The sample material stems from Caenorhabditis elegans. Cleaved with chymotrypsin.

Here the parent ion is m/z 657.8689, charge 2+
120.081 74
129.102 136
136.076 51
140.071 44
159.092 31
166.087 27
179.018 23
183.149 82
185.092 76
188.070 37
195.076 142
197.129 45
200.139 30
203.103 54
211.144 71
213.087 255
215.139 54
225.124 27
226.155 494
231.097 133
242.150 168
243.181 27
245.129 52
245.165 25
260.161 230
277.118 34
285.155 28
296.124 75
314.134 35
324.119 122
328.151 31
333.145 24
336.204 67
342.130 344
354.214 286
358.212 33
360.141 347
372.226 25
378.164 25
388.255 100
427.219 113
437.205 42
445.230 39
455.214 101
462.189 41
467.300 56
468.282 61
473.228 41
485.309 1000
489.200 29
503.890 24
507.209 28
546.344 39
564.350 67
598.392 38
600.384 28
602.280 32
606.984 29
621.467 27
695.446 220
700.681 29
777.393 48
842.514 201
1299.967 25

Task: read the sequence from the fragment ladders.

Taking the precursor at m/z 657.8689 with its charge of 2+, we get a neutral mass of 1313.723 Da.

For the y series, read from the C-terminus and start from water plus a proton (19.018):
y2 260.161: +241.143 = a gap that fits L/I + Q (order open)
y3 388.255: +128.094 = K
y4 485.309: +97.054 = P
y5 598.392: +113.083 = L/I
y6 695.446: +97.054 = P
y7 842.514: +147.068 = F
Gap between the last y ion and the whole peptide (MH+): 472.22 = a gap, left open

b ions in order from the N-terminus, measured from a proton (1.007):
b2 231.097: +230.090 = a gap that fits E + T, or M + V (order open)
b3 360.141: +129.044 = E
b4 473.228: +113.087 = L/I

Reading, N- to C-terminus: [230.090]ELFPLPK[241.143] (unresolved stretches are given as masses). I and L are not distinguished.

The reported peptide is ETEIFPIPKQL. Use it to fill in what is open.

ET accounts for the 230.090 gap (calc. 230.090).
QL accounts for the 241.143 gap (calc. 241.143).
The whole peptide comes to 1313.723 Da, against 1313.723 measured.

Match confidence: confident
Peak identities: 485.309 = y4, 226.155 = int(PK), 360.141 = b3, 342.130 = b3-H2O, 354.214 = int(PKQ), 213.087 = b2-H2O, 260.161 = y2, 695.446 = y6, 842.514 = y7, 242.150 = y2-H2O, 231.097 = b2, 455.214 = b4-H2O, 388.255 = y3, 183.149 = int(PI-CO), 120.081 = imm. F, 211.144 = int(PI), 564.350 = int(PIPKQ), 468.282 = y4-NH3, 467.300 = y4-H2O, 203.103 = a2, 245.129 = int(FP), 473.228 = b4, 445.230 = a4, 598.392 = y5, 358.212 = int(IFP), 602.280 = b5-H2O